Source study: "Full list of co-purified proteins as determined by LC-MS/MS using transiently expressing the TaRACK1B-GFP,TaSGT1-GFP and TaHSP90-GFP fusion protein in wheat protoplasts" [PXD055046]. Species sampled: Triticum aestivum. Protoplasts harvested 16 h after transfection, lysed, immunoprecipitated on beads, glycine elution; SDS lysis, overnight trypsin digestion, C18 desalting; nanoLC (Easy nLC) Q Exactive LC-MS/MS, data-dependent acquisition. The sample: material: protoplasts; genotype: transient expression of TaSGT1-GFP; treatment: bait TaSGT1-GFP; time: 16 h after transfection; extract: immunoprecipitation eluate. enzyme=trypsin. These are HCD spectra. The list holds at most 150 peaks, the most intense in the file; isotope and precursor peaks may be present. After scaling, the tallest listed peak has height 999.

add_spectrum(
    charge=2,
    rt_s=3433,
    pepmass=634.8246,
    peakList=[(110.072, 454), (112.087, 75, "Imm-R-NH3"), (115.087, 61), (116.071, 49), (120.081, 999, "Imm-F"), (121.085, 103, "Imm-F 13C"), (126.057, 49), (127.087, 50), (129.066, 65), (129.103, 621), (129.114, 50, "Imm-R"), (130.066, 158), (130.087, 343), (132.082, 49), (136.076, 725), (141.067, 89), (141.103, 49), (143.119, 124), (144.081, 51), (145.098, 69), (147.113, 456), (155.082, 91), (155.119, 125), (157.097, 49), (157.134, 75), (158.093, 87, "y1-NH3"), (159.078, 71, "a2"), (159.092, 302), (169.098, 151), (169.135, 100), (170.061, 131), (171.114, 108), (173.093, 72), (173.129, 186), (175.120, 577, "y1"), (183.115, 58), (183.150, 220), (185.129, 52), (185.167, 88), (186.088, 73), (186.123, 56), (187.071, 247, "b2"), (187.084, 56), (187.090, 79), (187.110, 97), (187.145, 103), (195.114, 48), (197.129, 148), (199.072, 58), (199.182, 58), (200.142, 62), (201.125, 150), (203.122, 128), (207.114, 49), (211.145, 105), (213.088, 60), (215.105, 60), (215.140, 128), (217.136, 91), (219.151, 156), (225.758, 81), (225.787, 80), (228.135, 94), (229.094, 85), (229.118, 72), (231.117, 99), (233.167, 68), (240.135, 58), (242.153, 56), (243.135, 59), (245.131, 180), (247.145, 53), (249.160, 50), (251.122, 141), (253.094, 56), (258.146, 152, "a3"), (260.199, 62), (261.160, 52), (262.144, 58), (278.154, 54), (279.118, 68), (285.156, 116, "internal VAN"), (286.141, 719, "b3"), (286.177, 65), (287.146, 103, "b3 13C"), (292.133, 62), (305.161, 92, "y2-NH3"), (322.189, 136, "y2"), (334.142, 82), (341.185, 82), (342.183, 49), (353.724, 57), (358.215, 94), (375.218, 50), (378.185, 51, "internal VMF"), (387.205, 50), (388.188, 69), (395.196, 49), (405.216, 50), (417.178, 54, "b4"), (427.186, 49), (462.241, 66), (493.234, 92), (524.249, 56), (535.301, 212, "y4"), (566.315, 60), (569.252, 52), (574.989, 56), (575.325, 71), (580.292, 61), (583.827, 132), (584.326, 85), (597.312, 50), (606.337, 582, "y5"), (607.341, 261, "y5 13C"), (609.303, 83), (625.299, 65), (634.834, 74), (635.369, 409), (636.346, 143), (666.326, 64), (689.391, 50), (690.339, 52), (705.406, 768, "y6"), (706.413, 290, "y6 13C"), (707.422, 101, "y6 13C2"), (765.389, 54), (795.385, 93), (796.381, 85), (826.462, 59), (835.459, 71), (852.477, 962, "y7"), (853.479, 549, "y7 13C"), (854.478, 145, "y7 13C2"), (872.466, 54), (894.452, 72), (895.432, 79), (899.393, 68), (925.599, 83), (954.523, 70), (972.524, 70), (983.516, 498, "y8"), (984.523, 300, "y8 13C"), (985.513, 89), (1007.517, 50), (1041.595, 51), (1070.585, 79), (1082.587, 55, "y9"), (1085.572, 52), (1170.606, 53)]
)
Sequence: ADVMFVANVFR
ID confidence: near certain, 99%
Alternatives: none
Molecular formula: C58H89N15O15S; Monoisotopic mass: 1267.6383 Da; Intensity explained: 40%; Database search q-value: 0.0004; Order not fixed by the main ion series: A1-D2, N8-V9